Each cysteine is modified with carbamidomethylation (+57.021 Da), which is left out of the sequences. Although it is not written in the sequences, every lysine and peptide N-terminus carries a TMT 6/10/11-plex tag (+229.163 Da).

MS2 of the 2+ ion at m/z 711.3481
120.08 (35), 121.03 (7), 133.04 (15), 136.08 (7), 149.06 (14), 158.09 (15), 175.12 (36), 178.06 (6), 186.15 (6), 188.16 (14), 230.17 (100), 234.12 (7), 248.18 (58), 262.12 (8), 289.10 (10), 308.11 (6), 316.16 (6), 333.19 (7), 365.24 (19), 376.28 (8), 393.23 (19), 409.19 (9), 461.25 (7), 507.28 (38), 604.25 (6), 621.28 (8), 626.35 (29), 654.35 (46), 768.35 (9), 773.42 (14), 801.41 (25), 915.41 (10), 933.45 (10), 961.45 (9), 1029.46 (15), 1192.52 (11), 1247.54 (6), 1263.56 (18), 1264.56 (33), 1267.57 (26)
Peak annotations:
- 175.12: y1
- 333.19: y3
- 461.25: y4
- 621.28: y5
- 768.35: y6
- 915.41: y7
- 1029.46: y8
- 393.23: b1
- 507.28: b2
- 654.35: b3
- 801.41: b4
- 961.45: b5
- 158.09: y1-17
- 316.16: y3-17
- 604.25: y5-17
- 365.24: a1
- 626.35: a3
- 773.42: a4
- 933.45: a5
- 234.12: internal-NF-28
- 262.12: internal-NF
- 289.10: internal-CQ
- 308.11: internal-FC
- 409.19: internal-NFF
- 120.08: Imm-F
- 133.04: Imm-C(cam)
- 136.08: Imm-Y
- 230.17: whole tag
Sequence: YNFFCQGTR
ID confidence: near certain, 99%
Elemental formula: C61[13C]4H93N16[15N]O17S
Calculated monoisotopic mass: 1420.6761 Da
Explained intensity: 72%
Bonds covered: 7 of 8
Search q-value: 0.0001
Protein's organism: Mus musculus
Neutral mass: 1420.682 Da
Stretches of unproven order: G7-T8

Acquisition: Taxon: Mus musculus. Experimental condition: material: spinal cord, Triton X-100 insoluble fraction; extract: 0.5% Triton X-100 insoluble fraction. The digestion used trypsin. Spectra from Orbitrap Fusion Lumos.